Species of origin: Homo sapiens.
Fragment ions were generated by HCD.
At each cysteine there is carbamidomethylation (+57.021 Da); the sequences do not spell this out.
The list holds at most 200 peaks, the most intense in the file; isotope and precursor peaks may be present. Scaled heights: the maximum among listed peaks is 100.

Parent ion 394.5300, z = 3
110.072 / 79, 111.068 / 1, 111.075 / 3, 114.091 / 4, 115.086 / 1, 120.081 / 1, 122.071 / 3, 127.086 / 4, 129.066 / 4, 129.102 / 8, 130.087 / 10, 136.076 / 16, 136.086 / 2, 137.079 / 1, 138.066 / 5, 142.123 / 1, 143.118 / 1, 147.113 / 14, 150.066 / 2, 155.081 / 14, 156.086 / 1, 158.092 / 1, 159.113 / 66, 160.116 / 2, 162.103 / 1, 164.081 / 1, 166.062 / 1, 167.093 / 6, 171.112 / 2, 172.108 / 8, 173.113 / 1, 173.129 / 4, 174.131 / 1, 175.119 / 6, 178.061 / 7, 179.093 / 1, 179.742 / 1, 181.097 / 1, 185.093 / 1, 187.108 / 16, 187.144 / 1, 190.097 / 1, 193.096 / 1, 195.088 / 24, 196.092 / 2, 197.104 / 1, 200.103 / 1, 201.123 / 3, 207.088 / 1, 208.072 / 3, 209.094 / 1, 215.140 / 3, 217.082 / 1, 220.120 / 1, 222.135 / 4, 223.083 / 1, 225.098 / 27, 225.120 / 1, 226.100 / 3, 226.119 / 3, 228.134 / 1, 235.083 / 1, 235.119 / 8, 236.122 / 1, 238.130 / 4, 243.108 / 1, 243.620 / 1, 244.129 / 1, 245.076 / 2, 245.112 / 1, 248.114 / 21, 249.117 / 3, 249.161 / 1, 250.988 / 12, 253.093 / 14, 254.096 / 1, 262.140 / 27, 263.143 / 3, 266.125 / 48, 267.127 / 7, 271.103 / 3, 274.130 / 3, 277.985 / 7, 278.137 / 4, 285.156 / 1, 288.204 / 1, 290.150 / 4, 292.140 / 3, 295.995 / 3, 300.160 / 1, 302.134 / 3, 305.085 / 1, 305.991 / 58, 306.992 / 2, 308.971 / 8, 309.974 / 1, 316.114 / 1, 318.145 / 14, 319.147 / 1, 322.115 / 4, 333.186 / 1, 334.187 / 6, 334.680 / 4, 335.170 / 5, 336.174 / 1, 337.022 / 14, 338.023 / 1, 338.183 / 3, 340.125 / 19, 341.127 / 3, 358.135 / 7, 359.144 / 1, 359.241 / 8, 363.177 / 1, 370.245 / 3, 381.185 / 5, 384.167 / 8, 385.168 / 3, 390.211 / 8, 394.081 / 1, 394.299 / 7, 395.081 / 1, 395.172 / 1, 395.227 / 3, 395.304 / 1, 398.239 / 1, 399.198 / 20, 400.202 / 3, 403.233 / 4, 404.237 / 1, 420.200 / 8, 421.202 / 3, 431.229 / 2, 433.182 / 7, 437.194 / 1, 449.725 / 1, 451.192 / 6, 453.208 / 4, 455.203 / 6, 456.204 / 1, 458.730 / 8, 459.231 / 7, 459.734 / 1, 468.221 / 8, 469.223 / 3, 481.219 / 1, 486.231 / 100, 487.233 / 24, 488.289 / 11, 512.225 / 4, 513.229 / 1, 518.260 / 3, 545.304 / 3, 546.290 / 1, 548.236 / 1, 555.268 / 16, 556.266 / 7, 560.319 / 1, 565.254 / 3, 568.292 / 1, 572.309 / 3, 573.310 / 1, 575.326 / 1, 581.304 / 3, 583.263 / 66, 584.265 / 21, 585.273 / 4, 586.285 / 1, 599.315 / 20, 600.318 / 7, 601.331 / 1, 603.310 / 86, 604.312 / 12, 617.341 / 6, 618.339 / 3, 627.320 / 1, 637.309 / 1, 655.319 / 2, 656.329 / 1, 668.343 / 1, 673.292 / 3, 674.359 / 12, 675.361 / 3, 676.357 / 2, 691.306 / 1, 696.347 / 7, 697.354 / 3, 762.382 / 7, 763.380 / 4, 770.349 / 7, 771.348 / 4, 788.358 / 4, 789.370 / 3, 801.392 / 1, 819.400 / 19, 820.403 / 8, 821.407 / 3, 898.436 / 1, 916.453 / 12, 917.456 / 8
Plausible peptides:
- AGHPGYISHDK (confidence 99%)
Modifications: none; Molecular formula: C52H76N16O16; Calculated monoisotopic mass: 1180.5625 Da; Share of listed intensity explained: 60%; Bond coverage: 9 of 10; Measured neutral mass: 1180.568 Da; Residues whose order the peaks leave open: A1-G2
What each peak is: {"110.072": "imm(H)", "111.075": "imm(H) iso1", "127.086": "PG-CO internal", "129.066": "b2", "129.102": "y1-H2O", "130.087": "y1-NH3", "136.076": "imm(Y)", "137.079": "imm(Y) iso1", "147.113": "y1", "155.081": "PG internal", "156.086": "PG internal iso1", "167.093": "GH-CO internal", "173.129": "IS-CO internal", "174.131": "IS-CO internal iso1", "195.088": "GH internal", "196.092": "GH internal iso1", "197.104": "SH-CO internal", "200.103": "y3++", "201.123": "IS internal", "207.088": "SH-H2O internal", "225.098": "SH internal", "226.100": "SH internal iso1", "235.119": "HP internal", "236.122": "HP internal iso1", "238.130": "a3", "243.620": "y4++", "244.129": "y2-H2O", "245.112": "y2-NH3", "248.114": "b3-H2O", "249.117": "b3-H2O iso1", "253.093": "HD internal", "254.096": "HD internal iso1", "262.140": "y2", "263.143": "y2 iso1", "266.125": "b3", "267.127": "b3 iso1", "292.140": "GHP internal", "300.160": "y5++", "318.145": "PGY internal", "319.147": "PGY internal iso1", "322.115": "SHD-H2O internal", "338.183": "ISH internal", "340.125": "SHD internal", "341.127": "SHD internal iso1", "363.177": "b4", "381.185": "y3-H2O", "399.198": "y3", "400.202": "y3 iso1", "420.200": "b5", "421.202": "b5 iso1", "431.229": "PGYI internal", "449.725": "y8-H2O++", "453.208": "ISHD internal", "455.203": "HPGY internal", "456.204": "HPGY internal iso1", "458.730": "y8++", "459.231": "y8++ iso1", "459.734": "y8++ iso2", "468.221": "y4-H2O", "469.223": "y4-H2O iso1", "486.231": "y4", "487.233": "y4 iso1", "518.260": "PGYIS internal", "555.268": "a6", "565.254": "b6-H2O", "581.304": "y5-H2O", "583.263": "b6", "584.265": "b6 iso1", "585.273": "b6 iso2", "599.315": "y5", "600.318": "y5 iso1", "655.319": "PGYISH internal", "696.347": "b7", "697.354": "b7 iso1", "762.382": "y6", "763.380": "y6 iso1", "801.392": "y7-H2O", "819.400": "y7", "820.403": "y7 iso1", "821.407": "y7 iso2", "898.436": "y8-H2O", "916.453": "y8", "917.456": "y8 iso1"}